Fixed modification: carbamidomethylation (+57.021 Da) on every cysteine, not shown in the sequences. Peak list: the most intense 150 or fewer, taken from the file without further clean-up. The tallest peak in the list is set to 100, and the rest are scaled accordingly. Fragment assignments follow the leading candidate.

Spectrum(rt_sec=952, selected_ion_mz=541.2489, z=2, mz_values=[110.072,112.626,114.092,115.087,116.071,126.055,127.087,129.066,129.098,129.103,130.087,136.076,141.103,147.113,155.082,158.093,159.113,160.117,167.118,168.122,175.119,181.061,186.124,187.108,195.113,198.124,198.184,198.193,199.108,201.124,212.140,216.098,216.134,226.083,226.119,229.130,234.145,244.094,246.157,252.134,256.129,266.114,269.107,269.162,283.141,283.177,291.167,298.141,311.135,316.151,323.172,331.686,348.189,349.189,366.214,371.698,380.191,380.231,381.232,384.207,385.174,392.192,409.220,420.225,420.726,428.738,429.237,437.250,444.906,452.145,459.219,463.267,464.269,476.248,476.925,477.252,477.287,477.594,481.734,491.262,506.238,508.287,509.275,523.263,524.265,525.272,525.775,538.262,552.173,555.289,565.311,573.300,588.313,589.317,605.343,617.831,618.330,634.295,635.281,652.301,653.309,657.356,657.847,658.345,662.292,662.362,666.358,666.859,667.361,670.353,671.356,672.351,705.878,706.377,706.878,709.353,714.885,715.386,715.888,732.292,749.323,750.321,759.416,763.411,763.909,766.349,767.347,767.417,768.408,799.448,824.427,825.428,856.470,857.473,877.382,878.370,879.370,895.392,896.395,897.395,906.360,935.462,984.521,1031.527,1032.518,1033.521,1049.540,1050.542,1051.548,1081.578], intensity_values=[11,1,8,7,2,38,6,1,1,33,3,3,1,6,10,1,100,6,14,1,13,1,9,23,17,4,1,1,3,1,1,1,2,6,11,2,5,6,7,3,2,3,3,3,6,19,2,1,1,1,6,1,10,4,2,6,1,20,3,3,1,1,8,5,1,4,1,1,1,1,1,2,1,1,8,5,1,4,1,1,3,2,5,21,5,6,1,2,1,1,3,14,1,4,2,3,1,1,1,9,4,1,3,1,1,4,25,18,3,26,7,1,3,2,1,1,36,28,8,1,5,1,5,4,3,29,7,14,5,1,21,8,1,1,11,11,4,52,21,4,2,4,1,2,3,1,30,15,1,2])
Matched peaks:
* 136.08 = immonium Y
* 158.09 = y1-NH3
* 159.11 = a2
* 160.12 = a2 iso1
* 175.12 = y1
* 187.11 = b2
* 229.13 = y2-NH3
* 246.16 = y2
* 298.14 = b3-H2O
* 316.15 = b3
* 392.19 = y3-NH3
* 409.22 = y3
* 506.24 = y4-NH3
* 523.26 = y4
* 524.27 = y4 iso1
* 634.30 = y5-H2O
* 635.28 = y5-NH3
* 652.30 = y5
* 653.31 = y5 iso1
* 749.32 = y6-NH3
* 750.32 = y6-NH3 iso1
* 766.35 = y6
* 767.35 = y6 iso1
* 877.38 = y7-H2O
* 878.37 = y7-NH3
* 879.37 = y7-NH3 iso1
* 895.39 = y7
* 896.40 = y7 iso1
* 897.40 = y7 iso2
Top hit: SVENENYAR - 99%
Molecular formula: C44H68N14O18
Calculated mass: 1080.4836 Da
Error: -0.3 ppm
Bond coverage: 7 of 8
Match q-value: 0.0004
Taxon: Homo sapiens
Measured neutral mass: 1080.483 Da
Termini: one end was not made by the enzyme

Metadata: The sample was obtained from Homo sapiens. Recorded for this sample: material: sputum. Enzymatic digestion was performed using trypsin. Measured on Q Exactive HF.